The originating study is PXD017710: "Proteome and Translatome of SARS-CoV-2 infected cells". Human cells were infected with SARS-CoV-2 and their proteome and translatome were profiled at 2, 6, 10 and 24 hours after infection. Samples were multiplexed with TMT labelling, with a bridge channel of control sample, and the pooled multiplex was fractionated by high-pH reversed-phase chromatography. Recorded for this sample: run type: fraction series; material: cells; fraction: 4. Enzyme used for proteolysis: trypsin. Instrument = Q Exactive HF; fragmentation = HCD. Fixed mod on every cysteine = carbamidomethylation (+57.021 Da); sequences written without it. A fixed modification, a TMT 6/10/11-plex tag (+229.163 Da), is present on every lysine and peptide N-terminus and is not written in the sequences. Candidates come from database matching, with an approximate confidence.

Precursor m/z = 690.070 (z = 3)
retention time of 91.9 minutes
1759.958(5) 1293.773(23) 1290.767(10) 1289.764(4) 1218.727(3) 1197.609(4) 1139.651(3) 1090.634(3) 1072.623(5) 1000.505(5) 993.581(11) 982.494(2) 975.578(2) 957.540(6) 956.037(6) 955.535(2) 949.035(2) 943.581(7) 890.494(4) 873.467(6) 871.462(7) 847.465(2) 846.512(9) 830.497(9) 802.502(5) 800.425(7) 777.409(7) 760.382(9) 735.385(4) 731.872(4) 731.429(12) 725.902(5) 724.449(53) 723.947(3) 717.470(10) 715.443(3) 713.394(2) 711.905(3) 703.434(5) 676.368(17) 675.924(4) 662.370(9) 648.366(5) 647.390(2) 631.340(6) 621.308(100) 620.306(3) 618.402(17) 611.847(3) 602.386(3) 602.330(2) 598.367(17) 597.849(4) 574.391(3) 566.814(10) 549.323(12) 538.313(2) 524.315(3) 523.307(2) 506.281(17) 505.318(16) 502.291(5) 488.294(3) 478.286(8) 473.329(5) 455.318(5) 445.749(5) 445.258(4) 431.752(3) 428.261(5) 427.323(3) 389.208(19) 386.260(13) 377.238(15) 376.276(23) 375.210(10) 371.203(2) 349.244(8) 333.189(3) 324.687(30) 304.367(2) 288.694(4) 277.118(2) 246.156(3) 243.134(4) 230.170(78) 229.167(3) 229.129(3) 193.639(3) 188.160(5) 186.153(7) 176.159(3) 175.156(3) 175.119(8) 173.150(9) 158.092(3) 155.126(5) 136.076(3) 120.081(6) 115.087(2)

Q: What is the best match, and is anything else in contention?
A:
  FEDPKFEVIEK (confidence 99%)

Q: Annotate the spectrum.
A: 376.276 is y_1, 505.318 is y_2, 618.402 is y_3, 717.470 is y_4, 846.512 is y_5, 993.581 is y_6, 675.924 is y_7 2+, 724.449 is y_8 2+, 377.238 is b_1, 506.281 is b_2, 621.308 is b_3, 538.313 is b_5 2+, 611.847 is b_6 2+, 676.368 is b_7 2+, 725.902 is b_8 2+, 488.294 is y_2-NH3, 975.578 is y_6-H2O, 715.443 is y_8-H2O 2+, 349.244 is a_1, 478.286 is a_2, 602.386 is int PKF, 731.429 is int PKFE, 830.497 is int PKFEV, 943.581 is int PKFEVI, 120.081 is imm. F, 230.170 is whole tag

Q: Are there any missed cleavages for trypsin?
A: Missed cleavages: 1; C-terminal to K5.

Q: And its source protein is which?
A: ATP synthase peripheral stalk subunit F6, mitochondrial (ATP5PF, P18859), residues 95 to 105.

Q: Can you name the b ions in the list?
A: b1, b2, b3, b5, b6, b7 and b8.

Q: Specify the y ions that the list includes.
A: y1, y2, y3, y4, y5, y6, y7 and y8.